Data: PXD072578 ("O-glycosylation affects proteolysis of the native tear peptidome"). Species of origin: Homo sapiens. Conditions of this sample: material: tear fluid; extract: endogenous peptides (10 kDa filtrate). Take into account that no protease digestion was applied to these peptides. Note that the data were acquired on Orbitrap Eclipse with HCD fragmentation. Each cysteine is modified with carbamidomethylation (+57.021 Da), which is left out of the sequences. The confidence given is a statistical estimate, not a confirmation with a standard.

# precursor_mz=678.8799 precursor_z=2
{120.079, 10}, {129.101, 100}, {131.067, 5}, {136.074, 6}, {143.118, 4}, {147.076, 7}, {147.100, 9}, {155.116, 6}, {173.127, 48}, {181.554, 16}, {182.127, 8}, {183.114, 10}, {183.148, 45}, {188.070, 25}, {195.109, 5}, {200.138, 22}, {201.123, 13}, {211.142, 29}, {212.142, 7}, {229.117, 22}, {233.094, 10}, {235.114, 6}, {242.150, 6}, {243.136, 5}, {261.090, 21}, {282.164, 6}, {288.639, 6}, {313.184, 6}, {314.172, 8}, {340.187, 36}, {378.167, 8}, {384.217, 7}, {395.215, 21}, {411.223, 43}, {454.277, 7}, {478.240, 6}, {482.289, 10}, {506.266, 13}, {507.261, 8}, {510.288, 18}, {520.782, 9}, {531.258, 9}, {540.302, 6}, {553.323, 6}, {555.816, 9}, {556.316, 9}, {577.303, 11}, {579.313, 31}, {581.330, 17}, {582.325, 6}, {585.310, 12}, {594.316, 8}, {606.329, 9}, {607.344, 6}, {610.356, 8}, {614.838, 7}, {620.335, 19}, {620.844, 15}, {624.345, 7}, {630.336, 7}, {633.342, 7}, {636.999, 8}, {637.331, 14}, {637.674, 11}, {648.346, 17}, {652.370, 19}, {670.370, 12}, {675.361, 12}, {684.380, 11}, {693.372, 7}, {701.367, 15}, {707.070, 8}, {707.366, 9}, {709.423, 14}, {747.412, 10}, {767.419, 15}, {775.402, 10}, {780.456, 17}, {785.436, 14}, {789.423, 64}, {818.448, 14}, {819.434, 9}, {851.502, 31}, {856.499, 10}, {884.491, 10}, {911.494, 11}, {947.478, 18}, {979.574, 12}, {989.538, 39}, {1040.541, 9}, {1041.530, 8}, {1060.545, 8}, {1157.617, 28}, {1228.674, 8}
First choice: KAPLEAVAAKMEV
Posterior probability: 0.99
Mods: none | Error: -2.2 ppm | Share of listed intensity explained: 37% | From protein: Secretoglobin family 1D member 1 (SCGB1D1, O95968) | Location: 50-62 | Species: Homo sapiens | Precursor neutral mass: 1355.745 Da
Fragment annotation:
| m/z | ion |
|---|---|
| 411.223 | int(APLE) |
| 340.187 | int(PLE) |
| 579.313 | y11^2 |
| 851.502 | b9 |
| 1157.617 | y11 |
| 200.138 | b2 |
| 229.117 | y2-H2O |
| 620.335 | b12^2 |
| 947.478 | y9 |
| 510.288 | int(PLEAV) |
| 581.330 | int(PLEAVA) |
| 648.346 | y6 |
| 780.456 | b8 |
| 709.423 | b7 |
| 818.448 | y8 |
| 506.266 | y4 |
| 670.370 | prec-NH3^2 |
| 979.574 | b10 |
| 577.303 | y5 |
| 747.412 | y7 |
| 183.114 | b2-NH3 |
| 556.316 | b11^2 iso1 |
| 555.816 | b11^2 |
| 606.329 | y12-NH3^2 |
| 378.167 | y3 |
| 610.356 | b6 |
| 1228.674 | y12 |
| 314.172 | int(LEA) |
| 182.127 | b2-H2O |
| 614.838 | y12^2 |
| 630.336 | y6-H2O |
| 313.184 | int(AVAA) |
| 242.150 | int(AVA) |